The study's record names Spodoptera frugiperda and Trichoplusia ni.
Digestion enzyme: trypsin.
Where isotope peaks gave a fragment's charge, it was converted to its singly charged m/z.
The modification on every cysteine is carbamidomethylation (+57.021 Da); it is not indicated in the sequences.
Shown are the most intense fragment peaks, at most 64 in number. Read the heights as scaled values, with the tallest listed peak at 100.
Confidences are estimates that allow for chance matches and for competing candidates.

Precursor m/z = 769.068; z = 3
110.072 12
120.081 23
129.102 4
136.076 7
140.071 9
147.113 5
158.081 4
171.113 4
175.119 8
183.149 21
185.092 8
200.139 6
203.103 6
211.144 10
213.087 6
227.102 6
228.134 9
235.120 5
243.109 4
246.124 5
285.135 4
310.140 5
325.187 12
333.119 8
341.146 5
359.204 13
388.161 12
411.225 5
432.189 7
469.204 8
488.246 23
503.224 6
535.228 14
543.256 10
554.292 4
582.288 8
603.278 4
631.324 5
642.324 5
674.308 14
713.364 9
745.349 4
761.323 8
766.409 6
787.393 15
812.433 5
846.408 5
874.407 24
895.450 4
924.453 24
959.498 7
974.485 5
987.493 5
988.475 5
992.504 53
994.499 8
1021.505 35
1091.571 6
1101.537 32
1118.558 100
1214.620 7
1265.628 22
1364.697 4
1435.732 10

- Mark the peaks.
  147.113 -> y1 +K, 411.225 -> y3 +YT, 766.409 -> y6 +NQL, 895.450 -> y7 +E, 992.504 -> y8 +P, 1091.571 -> y9 +V, 388.161 -> b3 +SYH, 535.228 -> b4 +F, 761.323 -> b6 +PE, 874.407 -> b7 +L, 987.493 -> b8 +I, 1101.537 -> b9 +N, 1214.620 -> b10 +I, 129.102 -> y1-H2O, 974.485 -> y8-H2O, 488.246 -> y8-NH3^2+, 959.498 -> a8, 341.146 -> int PEN, 469.204 -> int PENQ, 582.288 -> int PENQL, 745.349 -> int PENQLY, 110.072 -> imm. H, 120.081 -> imm. F, 136.076 -> imm. Y

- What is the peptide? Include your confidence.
  SYHFPELINIVPENQLYTK [0.99]